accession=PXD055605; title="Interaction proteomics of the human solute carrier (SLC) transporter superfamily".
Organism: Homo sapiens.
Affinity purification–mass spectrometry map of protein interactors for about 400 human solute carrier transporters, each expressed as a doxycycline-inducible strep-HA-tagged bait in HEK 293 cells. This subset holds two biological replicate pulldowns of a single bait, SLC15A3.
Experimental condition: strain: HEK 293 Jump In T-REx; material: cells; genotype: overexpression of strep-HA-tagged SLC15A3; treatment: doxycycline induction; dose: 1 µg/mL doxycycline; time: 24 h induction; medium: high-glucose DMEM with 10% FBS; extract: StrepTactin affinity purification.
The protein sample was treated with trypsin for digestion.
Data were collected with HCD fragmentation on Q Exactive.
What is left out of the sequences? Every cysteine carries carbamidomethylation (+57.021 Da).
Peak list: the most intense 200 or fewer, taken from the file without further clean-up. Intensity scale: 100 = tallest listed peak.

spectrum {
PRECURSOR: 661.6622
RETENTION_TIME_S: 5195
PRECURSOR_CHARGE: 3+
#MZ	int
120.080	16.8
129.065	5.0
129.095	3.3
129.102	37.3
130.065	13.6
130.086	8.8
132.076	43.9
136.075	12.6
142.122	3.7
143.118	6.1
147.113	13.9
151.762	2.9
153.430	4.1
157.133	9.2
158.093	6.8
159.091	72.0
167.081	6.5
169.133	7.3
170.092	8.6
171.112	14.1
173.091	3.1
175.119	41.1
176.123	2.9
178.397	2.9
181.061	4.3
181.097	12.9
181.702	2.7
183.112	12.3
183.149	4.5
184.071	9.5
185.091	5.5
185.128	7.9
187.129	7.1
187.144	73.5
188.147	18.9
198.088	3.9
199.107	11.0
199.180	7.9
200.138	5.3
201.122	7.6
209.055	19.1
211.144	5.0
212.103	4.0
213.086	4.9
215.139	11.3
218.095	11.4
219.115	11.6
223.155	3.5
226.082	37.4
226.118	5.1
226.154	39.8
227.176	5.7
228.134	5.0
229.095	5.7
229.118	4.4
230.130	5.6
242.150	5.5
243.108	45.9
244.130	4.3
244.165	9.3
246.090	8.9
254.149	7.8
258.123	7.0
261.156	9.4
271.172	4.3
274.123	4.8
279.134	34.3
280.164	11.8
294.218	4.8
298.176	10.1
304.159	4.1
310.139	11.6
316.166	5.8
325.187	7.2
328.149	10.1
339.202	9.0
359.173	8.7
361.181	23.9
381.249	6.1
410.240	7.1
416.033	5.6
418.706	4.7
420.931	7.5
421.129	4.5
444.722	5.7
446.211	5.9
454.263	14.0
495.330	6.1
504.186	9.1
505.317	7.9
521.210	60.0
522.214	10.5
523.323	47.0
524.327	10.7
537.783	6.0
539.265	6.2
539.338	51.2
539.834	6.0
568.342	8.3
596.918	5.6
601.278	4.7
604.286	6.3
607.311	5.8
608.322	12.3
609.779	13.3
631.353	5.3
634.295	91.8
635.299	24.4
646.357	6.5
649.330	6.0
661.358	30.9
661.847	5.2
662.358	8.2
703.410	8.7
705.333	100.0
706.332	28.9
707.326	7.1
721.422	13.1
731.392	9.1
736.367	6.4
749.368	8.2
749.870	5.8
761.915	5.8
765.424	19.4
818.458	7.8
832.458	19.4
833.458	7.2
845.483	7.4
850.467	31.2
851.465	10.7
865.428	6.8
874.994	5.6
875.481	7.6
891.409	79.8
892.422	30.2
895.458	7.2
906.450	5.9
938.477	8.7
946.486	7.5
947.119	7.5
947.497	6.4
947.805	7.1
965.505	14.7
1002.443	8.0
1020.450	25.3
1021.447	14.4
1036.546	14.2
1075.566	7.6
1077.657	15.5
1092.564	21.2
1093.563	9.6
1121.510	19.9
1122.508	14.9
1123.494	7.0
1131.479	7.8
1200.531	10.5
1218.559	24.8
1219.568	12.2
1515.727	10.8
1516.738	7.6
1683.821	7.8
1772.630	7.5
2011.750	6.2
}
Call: NQPKPSLPTEWALCGER
Certainty: 0.99
Modifications: only the fixed ones; Calculated monoisotopic mass: 1981.9680 Da; Precursor error: -1.6 ppm; Backbone bonds with an ion: 12 of 16; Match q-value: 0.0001
Fragment matches:
int. AL-CO	157.133
y(1)-NH3	158.093
imm. W	159.091
int. PS-H2O	167.081
int. PT-CO	171.112
y(1)	175.119
y(1) 13C	176.123
y(3)^2+	181.097
int. SL-H2O	183.112
int. LP-CO	183.149
int. PS	185.091
int. AL	185.128
int. PT	199.107
int. SL	201.122
int. LP	211.144
b(2)-NH3	226.082
b(4)-NH3^2+	226.118
int. PK	226.154
int. WA-CO	230.130
b(2)	243.108
int. WA	258.123
int. LC	274.123
int. PSL-H2O	280.164
int. PSL	298.176
y(2)	304.159
int. PTE-H2O	310.139
int. PTE	328.149
y(3)	361.181
int. PKPS	410.240
y(7)^2+	446.211
y(4)-NH3	504.186
y(4)	521.210
y(4) 13C	522.214
int. PKPSL	523.323
int. PKPSL 13C	524.327
b(10)-H2O^2+	537.783
y(10)^2+	609.779
y(5)	634.295
y(5) 13C	635.299
y(6)	705.333
y(6) 13C	706.332
y(13)-H2O^2+	749.368
y(13)-H2O^2+ 13C	749.870
b(7)	765.424
y(7)	891.409
b(9)-NH3	946.486
b(9)-NH3 13C	947.497
y(8)-H2O	1002.443
y(8)	1020.450
y(8) 13C	1021.447
b(10)	1092.564
b(10) 13C	1093.563
y(9)	1121.510
y(9) 13C	1122.508
y(10)-H2O	1200.531
y(10)	1218.559
y(10) 13C	1219.568
y(13)	1515.727
y(13) 13C	1516.738